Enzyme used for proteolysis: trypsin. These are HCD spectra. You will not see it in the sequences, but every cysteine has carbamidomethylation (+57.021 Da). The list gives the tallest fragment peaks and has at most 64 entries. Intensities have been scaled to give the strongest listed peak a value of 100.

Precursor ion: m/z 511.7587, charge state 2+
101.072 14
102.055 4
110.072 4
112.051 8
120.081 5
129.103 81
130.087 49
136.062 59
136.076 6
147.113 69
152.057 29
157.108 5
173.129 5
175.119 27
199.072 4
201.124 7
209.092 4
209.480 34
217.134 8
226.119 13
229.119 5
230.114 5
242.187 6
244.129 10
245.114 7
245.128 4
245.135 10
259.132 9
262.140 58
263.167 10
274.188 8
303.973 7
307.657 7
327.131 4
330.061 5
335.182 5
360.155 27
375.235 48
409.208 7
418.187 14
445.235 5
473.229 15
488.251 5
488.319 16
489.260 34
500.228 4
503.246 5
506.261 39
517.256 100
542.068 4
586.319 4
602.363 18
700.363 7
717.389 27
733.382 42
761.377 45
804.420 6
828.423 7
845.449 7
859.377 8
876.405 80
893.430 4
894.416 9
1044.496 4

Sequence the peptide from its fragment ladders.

Neutral mass 1021.503 Da (precursor m/z 511.7587, 2+).

y ladder, read from the C-terminal end, beginning with water plus a proton (19.018):
y1 147.113: +128.095 = K
y2 262.140: +115.027 = D
y3 409.208: +147.068 = F
y4 506.261: +97.053 = P
Taking the last y ion from MH+ leaves 516.25 = an unread stretch

b series, N-terminal residue first, counted from a proton (1.007):
b ion 418.187: +417.180 = an unread stretch
b ion 517.256: +99.069 = V
b ion 761.377: +244.121 = a gap, perhaps F + P, or L/I + M
b ion 876.405: +115.028 = D
From the final b ion to the whole peptide (MH+ minus water): 128.09 = K

Result: (417.180 Da)VPFDK, incomplete where a mass is shown.

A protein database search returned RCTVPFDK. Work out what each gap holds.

417.180: RC(+57.02)T, 417.179 by calculation
Its calculated mass is 1021.502 Da, and the precursor gives 1021.503.

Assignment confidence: 99%
Fragment matches:
Imm-F: 120.081
y1-18: 129.103
y1-17: 130.087
y1: 147.113
TV-28 internal: 173.129
TV internal: 201.124
PF-28 internal: 217.134
y2-18: 244.129
y2-17: 245.114
PF internal: 245.128
b4^2+: 259.132
y2: 262.140
b5^2+: 307.657
PFD internal: 360.155
y3: 409.208
b3: 418.187
y4-18: 488.251
a4: 489.260
b4-17: 500.228
p-17^2+: 503.246
y4: 506.261
b4: 517.256
a6: 733.382
b6: 761.377
b7-17: 859.377
b7: 876.405
Probable co-eluting peptide: LKESQTQDNITVR [z=3] - y1 175.119, b2 242.187, y2 274.188, y3 375.235, y4 488.319, b5 586.319, y5 602.363, y6 717.389, y7 845.449, b9 1044.496